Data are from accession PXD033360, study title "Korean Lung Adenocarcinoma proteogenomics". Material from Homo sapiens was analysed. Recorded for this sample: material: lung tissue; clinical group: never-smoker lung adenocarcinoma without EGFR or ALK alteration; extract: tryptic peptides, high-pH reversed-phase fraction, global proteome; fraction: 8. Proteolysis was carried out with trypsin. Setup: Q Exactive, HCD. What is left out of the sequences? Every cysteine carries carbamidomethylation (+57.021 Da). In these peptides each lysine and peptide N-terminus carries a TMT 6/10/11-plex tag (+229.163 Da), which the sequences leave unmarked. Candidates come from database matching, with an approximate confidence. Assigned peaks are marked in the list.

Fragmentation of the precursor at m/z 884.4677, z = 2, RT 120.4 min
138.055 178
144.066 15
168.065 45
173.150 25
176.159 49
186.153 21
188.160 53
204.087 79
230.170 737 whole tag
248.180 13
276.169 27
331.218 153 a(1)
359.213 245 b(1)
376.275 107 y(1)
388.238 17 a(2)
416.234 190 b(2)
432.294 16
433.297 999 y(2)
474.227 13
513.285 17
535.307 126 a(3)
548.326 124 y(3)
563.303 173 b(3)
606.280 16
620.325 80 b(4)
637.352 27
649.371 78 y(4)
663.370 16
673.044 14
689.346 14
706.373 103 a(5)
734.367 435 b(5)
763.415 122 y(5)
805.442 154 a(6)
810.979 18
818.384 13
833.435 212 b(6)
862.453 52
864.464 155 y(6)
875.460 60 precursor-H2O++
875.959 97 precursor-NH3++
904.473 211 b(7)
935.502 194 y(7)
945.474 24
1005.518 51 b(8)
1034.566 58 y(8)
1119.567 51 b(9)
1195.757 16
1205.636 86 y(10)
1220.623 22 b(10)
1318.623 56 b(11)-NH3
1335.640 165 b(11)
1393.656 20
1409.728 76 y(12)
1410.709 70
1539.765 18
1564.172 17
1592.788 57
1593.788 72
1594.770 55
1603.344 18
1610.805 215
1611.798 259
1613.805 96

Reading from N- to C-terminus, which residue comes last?
K, lysine.

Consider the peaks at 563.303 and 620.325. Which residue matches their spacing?
Between the peaks lies a gap of 57.022, matching glycine (G), for which the residue mass is 57.021.

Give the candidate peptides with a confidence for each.
Q[Deamidated]GFGNVATNTDGK, almost certain, 99%

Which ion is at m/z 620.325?
m/z 620.325 is due to b(4), that is, the first 4 residues (QGFG), charge 1+.

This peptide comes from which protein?
Fibrinogen beta chain (FGB, P02675), residues 301 to 313.

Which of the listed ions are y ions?
y1, y2, y3, y4, y5, y6, y7, y8, y10 and y12.

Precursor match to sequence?
Compared with the calculated m/z (884.4675), the error amounts to +0.2 ppm.